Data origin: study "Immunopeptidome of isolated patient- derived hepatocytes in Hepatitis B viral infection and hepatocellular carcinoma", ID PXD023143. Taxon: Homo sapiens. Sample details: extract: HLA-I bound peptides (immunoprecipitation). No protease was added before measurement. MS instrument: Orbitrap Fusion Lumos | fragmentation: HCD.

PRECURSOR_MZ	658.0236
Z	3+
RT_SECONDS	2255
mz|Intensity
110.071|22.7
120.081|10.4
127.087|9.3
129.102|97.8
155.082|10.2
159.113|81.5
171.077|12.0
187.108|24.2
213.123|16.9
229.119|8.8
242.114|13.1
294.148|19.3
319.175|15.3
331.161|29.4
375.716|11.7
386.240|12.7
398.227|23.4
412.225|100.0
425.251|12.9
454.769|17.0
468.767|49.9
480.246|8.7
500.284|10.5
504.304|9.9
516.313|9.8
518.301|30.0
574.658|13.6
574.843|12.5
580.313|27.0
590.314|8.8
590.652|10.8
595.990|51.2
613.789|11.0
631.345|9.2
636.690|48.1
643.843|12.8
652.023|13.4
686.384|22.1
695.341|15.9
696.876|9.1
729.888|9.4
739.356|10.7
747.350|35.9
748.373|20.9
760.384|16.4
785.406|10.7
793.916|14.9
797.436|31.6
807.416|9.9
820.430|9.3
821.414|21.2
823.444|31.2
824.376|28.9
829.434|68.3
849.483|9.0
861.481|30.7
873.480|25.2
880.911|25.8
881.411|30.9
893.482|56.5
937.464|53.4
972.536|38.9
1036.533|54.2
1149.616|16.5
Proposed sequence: SVKAQTAHIVLEDGTKM[+15.9949]K [high]
Mods: oxidation on M17
Theoretical neutral mass: 1971.0459 Da
Mass error: +1.5 ppm
Intensity explained: 72%
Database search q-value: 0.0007
Protein's organism: Homo sapiens
Residues whose order the peaks leave open: S1-V2, T6-A7, G14-K16, M17-K18
Peak identities: 294.15 -> y2+ | 580.31 -> y5+ | 695.34 -> y6+ | 824.38 -> y7+ | 937.46 -> y8+ | 1036.53 -> y9+ | 1149.62 -> y10+ | 643.84 -> y11++ | 729.89 -> y13++ | 793.92 -> y14++ | 829.43 -> y15++ | 893.48 -> y16++ | 595.99 -> y16+++ | 187.11 -> b2+ | 386.24 -> b4+ | 686.38 -> b7+ | 823.44 -> b8+ | 412.23 -> b8++ | 468.77 -> b9++ | 518.30 -> b10++ | 574.84 -> b11++ | 696.88 -> b13++ | 129.10 -> y1-H2O+ | 516.31 -> y5-CH4SO+ | 631.35 -> y6-CH4SO+ | 760.38 -> y7-CH4SO+ | 972.54 -> y9-CH4SO+ | 785.41 -> y14-NH3++ | 797.44 -> y15-CH4SO++ | 820.43 -> y15-H2O++ | 861.48 -> y16-CH4SO++ | 159.11 -> a2+ | 636.69 -> precursor-CH4SO+++ | 652.02 -> precursor-H2O+++ | 110.07 -> Imm-H